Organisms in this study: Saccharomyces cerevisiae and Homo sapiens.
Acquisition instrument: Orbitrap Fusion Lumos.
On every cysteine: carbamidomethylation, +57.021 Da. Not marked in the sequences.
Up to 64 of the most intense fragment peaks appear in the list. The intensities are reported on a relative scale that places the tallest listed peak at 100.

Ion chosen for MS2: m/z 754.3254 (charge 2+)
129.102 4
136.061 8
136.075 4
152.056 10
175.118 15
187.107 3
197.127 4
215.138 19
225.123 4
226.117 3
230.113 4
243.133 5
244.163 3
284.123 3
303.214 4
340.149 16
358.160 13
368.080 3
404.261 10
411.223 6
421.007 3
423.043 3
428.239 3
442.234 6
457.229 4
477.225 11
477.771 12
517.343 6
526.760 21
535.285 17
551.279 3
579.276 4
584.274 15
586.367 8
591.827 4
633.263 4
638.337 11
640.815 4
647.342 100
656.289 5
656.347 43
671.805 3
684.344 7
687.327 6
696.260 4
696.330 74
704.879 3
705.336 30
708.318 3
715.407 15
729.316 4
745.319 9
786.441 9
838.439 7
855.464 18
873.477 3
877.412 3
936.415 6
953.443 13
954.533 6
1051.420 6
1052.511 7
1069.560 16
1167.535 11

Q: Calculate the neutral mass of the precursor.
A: Multiplying (m/z − 1.00728) by 2 gives a neutral mass of 1506.636 Da.

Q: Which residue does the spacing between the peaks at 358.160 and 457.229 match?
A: That is a gap of 99.069, so it matches valine (V) (residue mass 99.068).

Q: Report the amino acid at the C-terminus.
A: That is arginine (R).

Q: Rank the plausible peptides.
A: ELDVS[Phospho]AES[Phospho]LTKR
Assignment confidence: very high

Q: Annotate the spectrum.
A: y1+ 175.118, a2+ 215.138, b2-H2O+ 225.123, b2+ 243.133, y2+ 303.214, b3-H2O+ 340.149, b3+ 358.160, internal-S[Phospho]AE 368.080, y3+ 404.261, b4+ 457.229, y8-H3PO4++ 477.225, y4+ 517.343, y9-H3PO4++ 526.760, y10-H3PO4++ 584.274, y5-H3PO4+ 586.367, y10++ 633.263, y11-H3PO4++ 640.815, y5+ 684.344, parent-H3PO4++ 705.336, y6-H3PO4+ 715.407, parent-H2O++ 745.319, y7-H3PO4+ 786.441, y8-H3PO4+ 953.443, y8+ 1051.420, y9-H3PO4+ 1052.511, y10-H3PO4+ 1167.535

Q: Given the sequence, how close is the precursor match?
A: We calculate m/z 754.3257, so the error is -0.4 ppm.

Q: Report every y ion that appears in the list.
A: y1, y2, y3, y4, y5, y8 and y10.